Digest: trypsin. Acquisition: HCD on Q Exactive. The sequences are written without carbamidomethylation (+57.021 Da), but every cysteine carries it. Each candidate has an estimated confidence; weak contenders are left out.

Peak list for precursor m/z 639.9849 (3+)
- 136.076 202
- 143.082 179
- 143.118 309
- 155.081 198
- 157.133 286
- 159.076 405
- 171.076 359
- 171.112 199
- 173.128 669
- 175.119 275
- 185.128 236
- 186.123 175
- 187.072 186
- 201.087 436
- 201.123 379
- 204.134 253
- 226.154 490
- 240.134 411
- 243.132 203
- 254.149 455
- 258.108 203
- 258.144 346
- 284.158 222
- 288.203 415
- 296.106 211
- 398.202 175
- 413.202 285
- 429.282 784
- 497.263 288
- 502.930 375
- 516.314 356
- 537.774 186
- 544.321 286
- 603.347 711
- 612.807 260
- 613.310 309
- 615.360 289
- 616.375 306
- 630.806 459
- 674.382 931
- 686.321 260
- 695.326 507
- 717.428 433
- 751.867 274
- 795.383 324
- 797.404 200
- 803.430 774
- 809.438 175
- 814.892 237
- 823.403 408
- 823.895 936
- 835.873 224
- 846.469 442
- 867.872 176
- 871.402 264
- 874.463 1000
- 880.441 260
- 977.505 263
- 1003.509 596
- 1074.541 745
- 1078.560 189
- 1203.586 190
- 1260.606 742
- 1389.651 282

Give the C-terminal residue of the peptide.
Lysine, written K.

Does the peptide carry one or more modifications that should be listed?
No, nothing to report.

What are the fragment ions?
874.46 → y9+
823.90 → y17++
674.38 → y7+
429.28 → y4+
803.43 → y8+
1074.54 → y11+
1260.61 → y13+
603.35 → y6+
173.13 → SL-CO internal
1003.51 → y10+
695.33 → y14++
226.15 → PK internal
630.81 → y13++
254.15 → b3-H2O+
201.09 → EA internal
240.13 → SLG-H2O internal
159.08 → b2+
201.12 → SL internal
516.31 → y5+
258.14 → SLG internal
795.38 → y16++
143.12 → LG-CO internal
1389.65 → y14+
751.87 → y15++
686.32 → y14-H2O++
880.44 → y18++
204.13 → y2+
814.89 → y17-H2O++
258.11 → GEA internal
243.13 → LE internal
171.11 → LG internal
1203.59 → y12+
187.07 → EG internal
537.77 → y11++
398.20 → b5-H2O+
186.12 → y2-H2O+

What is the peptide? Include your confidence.
ASLGSLEGEAEAEASSPKGK
Conf.: 0.99

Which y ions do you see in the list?
y2, y4, y5, y6, y7, y8, y9, y10, y11, y12, y13, y14, y15, y16, y17 and y18.

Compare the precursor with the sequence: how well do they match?
Theory gives m/z 639.9848; the error is then +0.1 ppm.

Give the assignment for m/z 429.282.
m/z 429.282 represents y4+, namely the last 4 residues (PKGK), charge 1+.

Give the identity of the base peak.
The ion y9+ accounts for m/z 874.463: the last 9 residues (AEASSPKGK), charge 1+.